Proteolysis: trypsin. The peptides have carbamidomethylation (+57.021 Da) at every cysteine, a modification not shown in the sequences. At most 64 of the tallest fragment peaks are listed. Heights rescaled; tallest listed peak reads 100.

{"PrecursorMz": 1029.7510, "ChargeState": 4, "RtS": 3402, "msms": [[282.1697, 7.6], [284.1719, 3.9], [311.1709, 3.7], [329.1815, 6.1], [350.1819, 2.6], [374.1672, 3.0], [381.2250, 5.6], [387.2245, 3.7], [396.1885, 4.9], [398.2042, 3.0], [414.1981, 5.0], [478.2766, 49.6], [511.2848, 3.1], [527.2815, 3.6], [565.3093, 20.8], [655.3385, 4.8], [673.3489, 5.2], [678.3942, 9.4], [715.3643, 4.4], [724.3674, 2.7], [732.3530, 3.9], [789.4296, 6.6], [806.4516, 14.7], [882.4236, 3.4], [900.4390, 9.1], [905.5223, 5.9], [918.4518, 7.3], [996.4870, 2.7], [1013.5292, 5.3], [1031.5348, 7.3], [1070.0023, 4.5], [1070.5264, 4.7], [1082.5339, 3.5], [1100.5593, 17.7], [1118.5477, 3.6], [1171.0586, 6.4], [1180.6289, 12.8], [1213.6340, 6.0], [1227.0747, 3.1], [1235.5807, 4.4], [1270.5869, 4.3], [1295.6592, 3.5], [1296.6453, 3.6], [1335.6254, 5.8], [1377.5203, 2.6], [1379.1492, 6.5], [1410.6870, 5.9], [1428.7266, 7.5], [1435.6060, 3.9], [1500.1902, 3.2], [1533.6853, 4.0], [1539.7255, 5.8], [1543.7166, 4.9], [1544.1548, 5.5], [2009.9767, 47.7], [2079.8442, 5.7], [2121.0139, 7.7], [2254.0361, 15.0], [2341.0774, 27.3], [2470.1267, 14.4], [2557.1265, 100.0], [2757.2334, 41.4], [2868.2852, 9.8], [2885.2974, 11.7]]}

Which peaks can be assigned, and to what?
mz,ion
284.1719,y2 +HK
381.2250,y3 +P
478.2766,y4 +P
565.3093,y5 +S
678.3942,y6 +L
806.4516,y7 +Q
905.5223,y8 +V
1180.6289,y11 +SST
1295.6592,y12 +D
1410.6870,y13 +D
1539.7255,y14 +E
2009.9767,y19
1070.0023,y20²⁺ +E
2254.0361,y21 +D
2341.0774,y22 +S
1171.0586,y22²⁺
2470.1267,y23 +E
1235.5807,y23²⁺
2557.1265,y24 +S
1335.6254,y25²⁺ +I
2757.2334,y26 +S
1379.1492,y26²⁺
2885.2974,y27 +Q
387.2245,b4
673.3489,b7 +SAQ
918.4518,b10 +SSA
1031.5348,b11 +L
789.4296,y7-NH3
996.4870,y19-H2O²⁺
2121.0139,y20-H2O
2868.2852,y27-NH3
527.2815,b6-H2O
655.3385,b7-H2O
900.4390,b10-H2O
1013.5292,b11-H2O
1100.5593,b12-H2O
1213.6340,b13-H2O
1428.7266,b15-H2O
311.1709,int. SLQ-H2O
329.1815,int. SLQ
374.1672,int. SSAQ

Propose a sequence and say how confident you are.
ISVSSAQSSALSLQSISESDEPASSKEDDSSTVQLSPPHK [99%]

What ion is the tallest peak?
At m/z 2557.1265: y24, corresponding to the last 24 residues (SESDEPASSKEDDSSTVQLSPPHK), charge 1+.

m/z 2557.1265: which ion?
The m/z 2557.1265 peak is y24, meaning the last 24 residues (SESDEPASSKEDDSSTVQLSPPHK), charge 1+.